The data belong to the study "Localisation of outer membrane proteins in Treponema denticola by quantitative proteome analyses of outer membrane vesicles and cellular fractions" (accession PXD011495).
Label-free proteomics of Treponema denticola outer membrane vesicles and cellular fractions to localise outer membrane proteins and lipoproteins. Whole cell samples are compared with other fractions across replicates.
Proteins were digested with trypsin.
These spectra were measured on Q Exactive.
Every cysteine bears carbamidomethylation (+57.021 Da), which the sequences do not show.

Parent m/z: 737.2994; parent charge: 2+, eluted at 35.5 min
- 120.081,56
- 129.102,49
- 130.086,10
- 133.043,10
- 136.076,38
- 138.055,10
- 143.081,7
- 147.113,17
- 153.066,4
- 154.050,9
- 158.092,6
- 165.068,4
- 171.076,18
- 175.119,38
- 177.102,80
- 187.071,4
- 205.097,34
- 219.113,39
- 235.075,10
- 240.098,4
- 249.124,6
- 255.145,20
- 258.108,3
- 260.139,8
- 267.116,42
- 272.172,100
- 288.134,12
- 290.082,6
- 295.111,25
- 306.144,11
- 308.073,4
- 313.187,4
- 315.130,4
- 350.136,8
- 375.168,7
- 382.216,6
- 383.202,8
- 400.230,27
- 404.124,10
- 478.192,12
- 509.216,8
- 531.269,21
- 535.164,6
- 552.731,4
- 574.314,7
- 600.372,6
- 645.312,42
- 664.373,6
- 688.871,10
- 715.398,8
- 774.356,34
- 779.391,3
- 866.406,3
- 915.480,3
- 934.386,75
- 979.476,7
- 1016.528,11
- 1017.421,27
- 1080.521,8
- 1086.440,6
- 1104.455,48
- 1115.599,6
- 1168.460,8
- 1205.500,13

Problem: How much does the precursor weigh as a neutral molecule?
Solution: 1472.584 Da = 2 × (m/z − 1.00728).

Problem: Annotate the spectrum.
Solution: y1 (175.119), y2 (272.172), y3 (400.230), y4 (531.269), y5 (645.312), y6 (774.356), y7 (934.386), y9 (1168.460), b2 (205.097), b3 (306.144), y1-NH3 (158.092), y2-NH3 (255.145), y3-NH3 (383.202), y8-CH4SO (1017.421), y9-CH4SO (1104.455), y10-CH4SO (1205.500), b3-H2O (288.134), b4-H2O (375.168), a2 (177.102), int(SM[Oxidation]) (235.075), int(FT) (249.124), int(CE) (290.082), int(M[Oxidation]C) (308.073), int(CEN) (404.124), int(CENM) (535.164), Imm-F (120.081), Imm-C(cam) (133.043)

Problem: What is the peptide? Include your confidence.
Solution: GFTSM[Oxidation]CENMQPR
Confidence in the match: very high